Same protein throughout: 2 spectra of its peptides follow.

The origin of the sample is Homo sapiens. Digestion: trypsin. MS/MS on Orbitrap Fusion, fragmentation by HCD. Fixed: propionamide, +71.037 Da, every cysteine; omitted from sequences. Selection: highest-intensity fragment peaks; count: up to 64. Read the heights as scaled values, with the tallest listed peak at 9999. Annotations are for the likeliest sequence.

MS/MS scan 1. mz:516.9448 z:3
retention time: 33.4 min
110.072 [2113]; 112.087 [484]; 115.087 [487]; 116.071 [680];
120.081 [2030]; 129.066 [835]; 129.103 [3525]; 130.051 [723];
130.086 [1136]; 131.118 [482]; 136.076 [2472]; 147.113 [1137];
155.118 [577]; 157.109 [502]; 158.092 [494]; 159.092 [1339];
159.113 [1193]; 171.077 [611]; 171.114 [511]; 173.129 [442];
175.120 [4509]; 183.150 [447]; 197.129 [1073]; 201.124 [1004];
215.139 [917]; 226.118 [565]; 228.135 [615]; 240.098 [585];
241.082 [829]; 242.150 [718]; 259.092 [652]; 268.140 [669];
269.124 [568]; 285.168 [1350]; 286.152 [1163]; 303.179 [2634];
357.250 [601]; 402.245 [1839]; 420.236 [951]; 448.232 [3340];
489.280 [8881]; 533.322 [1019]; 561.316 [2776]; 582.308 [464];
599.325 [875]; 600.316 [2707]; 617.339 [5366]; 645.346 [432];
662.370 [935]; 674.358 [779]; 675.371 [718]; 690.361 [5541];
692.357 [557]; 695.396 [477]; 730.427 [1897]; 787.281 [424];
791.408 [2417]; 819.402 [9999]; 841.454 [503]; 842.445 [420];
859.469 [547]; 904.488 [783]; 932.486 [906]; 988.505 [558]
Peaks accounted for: 175.120 [y1+ +R], 303.179 [y2+ +Q], 402.245 [y3+ +V], 489.280 [y4+ +S], 617.339 [y5+ +Q], 730.427 [y6+ +L], 859.469 [y7+ +E], 988.505 [y8+ +E], 285.168 [b2+ +RQ], 448.232 [b3+ +Y], 561.316 [b4+ +L], 690.361 [b5+ +E], 819.402 [b6+ +E], 932.486 [b7+ +L], 157.109 [y1-H2O+], 158.092 [y1-NH3+], 286.152 [y2-NH3+], 599.325 [y5-H2O+], 600.316 [y5-NH3+], 841.454 [y7-H2O+], 842.445 [y7-NH3+], 268.140 [b2-NH3+], 420.236 [a3+], 533.322 [a4+], 791.408 [a6+], 904.488 [a7+], 228.135 [internal VQ], 241.082 [internal EE-H2O], 242.150 [internal LQ], 259.092 [internal EE], 112.087 [immonium R-NH3], 136.076 [immonium Y]
Leading candidate: RQYLEELQSVQR - secure

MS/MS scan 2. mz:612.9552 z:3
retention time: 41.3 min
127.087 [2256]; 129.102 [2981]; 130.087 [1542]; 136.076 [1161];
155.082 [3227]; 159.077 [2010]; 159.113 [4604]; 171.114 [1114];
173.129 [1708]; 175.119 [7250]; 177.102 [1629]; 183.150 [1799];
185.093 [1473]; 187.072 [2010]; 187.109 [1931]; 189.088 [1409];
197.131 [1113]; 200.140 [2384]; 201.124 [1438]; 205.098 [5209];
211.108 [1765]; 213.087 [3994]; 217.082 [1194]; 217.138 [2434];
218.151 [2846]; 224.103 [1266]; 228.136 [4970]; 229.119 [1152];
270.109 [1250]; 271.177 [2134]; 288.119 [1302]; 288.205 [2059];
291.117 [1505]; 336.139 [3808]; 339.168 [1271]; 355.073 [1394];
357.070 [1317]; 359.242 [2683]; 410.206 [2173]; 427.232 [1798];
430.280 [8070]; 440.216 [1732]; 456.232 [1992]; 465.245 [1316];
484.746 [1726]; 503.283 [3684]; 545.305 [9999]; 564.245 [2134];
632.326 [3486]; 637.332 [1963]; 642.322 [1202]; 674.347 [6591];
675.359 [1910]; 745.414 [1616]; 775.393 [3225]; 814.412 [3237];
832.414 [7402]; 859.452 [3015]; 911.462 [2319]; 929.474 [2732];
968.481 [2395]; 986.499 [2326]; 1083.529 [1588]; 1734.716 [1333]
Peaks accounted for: 175.119 [y1+ +R], 288.205 [y2+ +L], 359.242 [y3+ +A], 430.280 [y4+ +A], 545.305 [y5+ +D], 674.347 [y6+ +E], 775.393 [y7+ +T], 832.414 [y8+ +G], 929.474 [y9+ +P], 465.245 [y9++], 986.499 [y10+ +G], 205.098 [b2+ +FG], 336.139 [b3+ +M], 564.245 [b5+ +LD], 271.177 [y2-NH3+], 814.412 [y8-H2O+], 911.462 [y9-H2O+], 456.232 [y9-H2O++], 968.481 [y10-H2O+], 484.746 [y10-H2O++], 177.102 [a2+], 127.087 [internal GP-CO], 155.082 [internal GP], 159.077 [internal GT], 187.072 [internal DA], 189.088 [internal TD-CO], 201.124 [internal LD-CO], 217.082 [internal TD], 229.119 [internal LD], 270.109 [internal DGP], 288.119 [internal DAT]
Leading candidate: FGMLDATDGPGTEDAALR - secure

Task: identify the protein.
Myosin phosphatase Rho-interacting protein (MPRIP, Q6WCQ1).

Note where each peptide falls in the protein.
FGMLDATDGPGTEDAALR (596-613), RQYLEELQSVQR (807-818).

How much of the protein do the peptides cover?
Residue count: 30 covered of 1025 total (3%).